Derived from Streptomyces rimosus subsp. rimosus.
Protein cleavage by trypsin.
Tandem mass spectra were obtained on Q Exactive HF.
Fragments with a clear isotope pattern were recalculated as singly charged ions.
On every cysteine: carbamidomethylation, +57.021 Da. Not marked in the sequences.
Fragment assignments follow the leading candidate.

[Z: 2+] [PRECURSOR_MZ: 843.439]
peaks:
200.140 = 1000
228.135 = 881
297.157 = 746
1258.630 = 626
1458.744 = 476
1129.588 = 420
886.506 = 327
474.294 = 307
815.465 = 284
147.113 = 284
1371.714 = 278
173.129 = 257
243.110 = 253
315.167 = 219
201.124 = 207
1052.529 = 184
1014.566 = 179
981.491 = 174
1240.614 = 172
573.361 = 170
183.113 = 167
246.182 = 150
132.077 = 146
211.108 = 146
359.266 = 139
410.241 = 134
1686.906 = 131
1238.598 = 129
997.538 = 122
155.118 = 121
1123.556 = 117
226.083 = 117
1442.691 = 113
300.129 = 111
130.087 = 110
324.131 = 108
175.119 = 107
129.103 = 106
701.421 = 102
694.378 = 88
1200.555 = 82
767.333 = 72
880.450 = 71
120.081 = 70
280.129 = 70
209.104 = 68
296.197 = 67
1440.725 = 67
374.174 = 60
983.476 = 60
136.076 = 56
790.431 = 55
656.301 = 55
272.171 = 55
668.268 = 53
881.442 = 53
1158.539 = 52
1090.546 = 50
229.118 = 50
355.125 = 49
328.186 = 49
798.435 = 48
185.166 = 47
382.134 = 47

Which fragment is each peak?
129.103: y1-18, 130.087: y1-17, 147.113: y1, 173.129: int LS-28, 183.113: int LS-18, 200.140: a2, 201.124: int LS, 211.108: b2-17, 228.135: b2, 229.118: int DL, 243.110: int NQ, 246.182: y2, 297.157: b3-18, 315.167: b3, 328.186: int VDL, 359.266: y3, 410.241: b4-18, 474.294: y4, 573.361: y5, 701.421: y6, 798.435: y7-17, 815.465: y7, 886.506: y8, 997.538: y9-17, 1014.566: y9, 1129.588: y10, 1240.614: y11-18, 1258.630: y11, 1371.714: y12, 1458.744: y13

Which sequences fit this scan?
NLSIEDQANQVDLVK
Probability: 0.99
Other possibilities: none close

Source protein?
Inosine-5'-monophosphate dehydrogenase (guaB2, A0ABY3Z4R1), residues 81 to 95.